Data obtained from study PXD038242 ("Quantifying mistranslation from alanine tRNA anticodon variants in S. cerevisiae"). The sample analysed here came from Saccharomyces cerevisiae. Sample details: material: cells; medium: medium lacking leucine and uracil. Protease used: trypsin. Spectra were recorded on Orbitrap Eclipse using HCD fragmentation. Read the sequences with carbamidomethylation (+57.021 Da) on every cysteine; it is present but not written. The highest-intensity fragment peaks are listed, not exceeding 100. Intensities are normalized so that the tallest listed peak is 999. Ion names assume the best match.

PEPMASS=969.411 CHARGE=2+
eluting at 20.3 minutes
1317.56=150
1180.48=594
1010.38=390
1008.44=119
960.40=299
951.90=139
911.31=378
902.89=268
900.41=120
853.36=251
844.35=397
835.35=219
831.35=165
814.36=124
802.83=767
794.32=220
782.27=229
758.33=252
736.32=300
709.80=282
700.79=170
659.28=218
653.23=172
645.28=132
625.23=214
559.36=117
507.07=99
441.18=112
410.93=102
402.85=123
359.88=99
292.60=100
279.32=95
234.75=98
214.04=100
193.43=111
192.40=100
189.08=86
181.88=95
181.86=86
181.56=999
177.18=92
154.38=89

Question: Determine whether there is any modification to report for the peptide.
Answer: Yes, record acetylation on K11.

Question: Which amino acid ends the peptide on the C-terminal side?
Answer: Aspartate, symbol D.

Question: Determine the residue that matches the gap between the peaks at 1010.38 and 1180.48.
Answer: A residue mass of 170.11, that of lysine (K) with acetylation, matches the observed gap of 170.10.

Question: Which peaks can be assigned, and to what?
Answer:
625.23 → a7
653.23 → b7
659.28 → b12^2
700.79 → b13-H2O^2
709.80 → b13^2
736.32 → b14-H2O^2
758.33 → y7
782.27 → b8
794.32 → b15-NH3^2
802.83 → b15^2
844.35 → b16-H2O^2
853.36 → b16^2
902.89 → b17^2
911.31 → b9
960.40 → precursor-H2O^2
1010.38 → b10
1180.48 → b11
1317.56 → b12

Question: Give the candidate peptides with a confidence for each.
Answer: DGGGDNHEEVK(+42.01)HTADTVD (99%)

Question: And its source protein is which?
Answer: Hsp90 co-chaperone Cdc37 (CDC37, P06101), residues 489 to 506.